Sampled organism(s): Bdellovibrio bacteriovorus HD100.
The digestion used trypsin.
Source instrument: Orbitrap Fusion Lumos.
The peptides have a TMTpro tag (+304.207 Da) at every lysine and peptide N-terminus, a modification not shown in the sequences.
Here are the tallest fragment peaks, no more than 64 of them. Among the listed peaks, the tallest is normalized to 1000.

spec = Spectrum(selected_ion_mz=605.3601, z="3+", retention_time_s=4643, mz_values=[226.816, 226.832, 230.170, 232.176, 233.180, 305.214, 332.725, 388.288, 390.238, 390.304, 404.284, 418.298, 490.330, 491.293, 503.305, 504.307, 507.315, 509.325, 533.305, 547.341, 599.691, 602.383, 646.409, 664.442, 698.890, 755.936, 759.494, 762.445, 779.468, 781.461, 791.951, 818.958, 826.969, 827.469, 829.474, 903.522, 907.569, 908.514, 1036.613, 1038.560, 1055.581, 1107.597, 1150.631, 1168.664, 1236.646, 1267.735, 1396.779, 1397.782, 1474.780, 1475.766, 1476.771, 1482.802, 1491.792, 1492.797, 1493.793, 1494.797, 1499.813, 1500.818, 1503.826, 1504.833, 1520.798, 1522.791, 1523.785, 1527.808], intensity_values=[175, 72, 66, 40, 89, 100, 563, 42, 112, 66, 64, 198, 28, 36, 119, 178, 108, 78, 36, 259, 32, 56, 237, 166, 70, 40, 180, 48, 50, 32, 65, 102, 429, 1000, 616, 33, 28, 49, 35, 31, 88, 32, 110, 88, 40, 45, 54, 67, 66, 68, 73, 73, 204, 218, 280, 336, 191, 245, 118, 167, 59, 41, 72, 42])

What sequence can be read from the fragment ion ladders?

The precursor's neutral mass is 1813.058 Da, given m/z 605.3601 and charge 3+.

Start at 19.018 (water plus a proton) and follow the y series from the C-terminus:
y ion 664.442: +645.424 = a gap of unknown composition
y ion 779.468: +115.026 = D
y ion 908.514: +129.046 = E
y ion 1055.581: +147.067 = F
y ion 1168.664: +113.083 = L/I
y ion 1267.735: +99.071 = V
y ion 1396.779: +129.044 = E
How far from the last y ion to MH+? 417.29 = L/I with the terminal +304.21

For the b series, read from the N-terminus and start from a proton (1.007):
b1 418.298: +417.291 = L/I with the terminal +304.21
b2 547.341: +129.043 = E
b3 646.409: +99.068 = V
b4 759.494: +113.085 = L/I
b ion 1150.631: +391.137 = a gap of unknown composition
From the final b ion to the whole peptide (MH+ minus water): 645.42 = a gap of unknown composition

Putting the steps together: LEVLFED[gap 645.424]. This is not a full sequence. I and L are not distinguished.

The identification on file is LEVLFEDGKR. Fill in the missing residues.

GK[TMTpro]R accounts for the 645.424 gap (calc. 645.425).
Peptide mass: 1813.059 Da (calculated).

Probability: 99%
Fragment matches:
305.21 → whole tag
332.73 → y3²⁺
390.24 → y4²⁺
390.30 → a1
418.30 → b1
547.34 → b2
599.69 → precursor-NH3³⁺
646.41 → b3
664.44 → y3
698.89 → y9²⁺
759.49 → b4
762.45 → y4-NH3
779.47 → y4
908.51 → y5
1038.56 → y6-NH3
1055.58 → y6
1150.63 → b7
1168.66 → y7
1267.74 → y8
1396.78 → y9
1397.78 → y9 13C